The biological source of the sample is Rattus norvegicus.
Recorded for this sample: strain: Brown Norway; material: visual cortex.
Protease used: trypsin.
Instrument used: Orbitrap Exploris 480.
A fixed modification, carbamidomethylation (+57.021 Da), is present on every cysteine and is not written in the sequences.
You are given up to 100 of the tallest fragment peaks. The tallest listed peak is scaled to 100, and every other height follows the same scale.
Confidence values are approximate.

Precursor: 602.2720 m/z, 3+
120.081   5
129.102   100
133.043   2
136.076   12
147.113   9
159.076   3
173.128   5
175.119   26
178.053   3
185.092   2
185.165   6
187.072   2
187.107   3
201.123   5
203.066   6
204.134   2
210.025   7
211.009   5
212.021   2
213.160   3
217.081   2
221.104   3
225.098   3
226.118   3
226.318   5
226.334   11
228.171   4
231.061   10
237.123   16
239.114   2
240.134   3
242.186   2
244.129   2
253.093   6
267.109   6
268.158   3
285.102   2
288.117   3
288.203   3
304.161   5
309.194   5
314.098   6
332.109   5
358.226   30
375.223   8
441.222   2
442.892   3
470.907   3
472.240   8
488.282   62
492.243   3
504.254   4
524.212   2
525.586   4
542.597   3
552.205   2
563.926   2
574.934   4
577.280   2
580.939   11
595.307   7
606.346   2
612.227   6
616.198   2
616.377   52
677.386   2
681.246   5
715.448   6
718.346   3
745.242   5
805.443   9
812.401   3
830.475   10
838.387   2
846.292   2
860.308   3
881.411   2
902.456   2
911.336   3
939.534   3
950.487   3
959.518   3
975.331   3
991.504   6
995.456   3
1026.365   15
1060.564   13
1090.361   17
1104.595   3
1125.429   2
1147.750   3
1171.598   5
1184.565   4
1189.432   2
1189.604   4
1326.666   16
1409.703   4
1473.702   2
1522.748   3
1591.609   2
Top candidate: DDTM(ox)HETEDVKEAIR
Certainty: 0.99
PTMs: oxidation on M4; Calculated mass: 1803.7945 Da; Order not fixed by the main ion series: E12-A13
Fragment matches: 175.119 = y1, 203.066 = a2, 217.081 = int DT, 228.171 = int VK, 231.061 = b2, 239.114 = int HE-CO, 267.109 = int HE, 285.102 = int M(ox)H, 288.203 = y2, 314.098 = b3-H2O, 332.109 = b3, 358.226 = y6++, 472.240 = int EDVK, 488.282 = y4, 525.586 = y13+++, 552.205 = b5-CH4SO, 563.926 = y14+++, 580.939 = p-CH4SO+++, 595.307 = y10++, 616.198 = b5, 616.377 = y5, 681.246 = b6-CH4SO, 715.448 = y6, 745.242 = b6, 830.475 = y7, 846.292 = b7, 911.336 = b8-CH4SO, 959.518 = y8, 975.331 = b8, 1026.365 = b9-CH4SO, 1060.564 = y9, 1090.361 = b9, 1125.429 = b10-CH4SO, 1171.598 = y10-H2O, 1189.432 = b10, 1189.604 = y10, 1326.666 = y11, 1409.703 = y12-CH4SO, 1473.702 = y12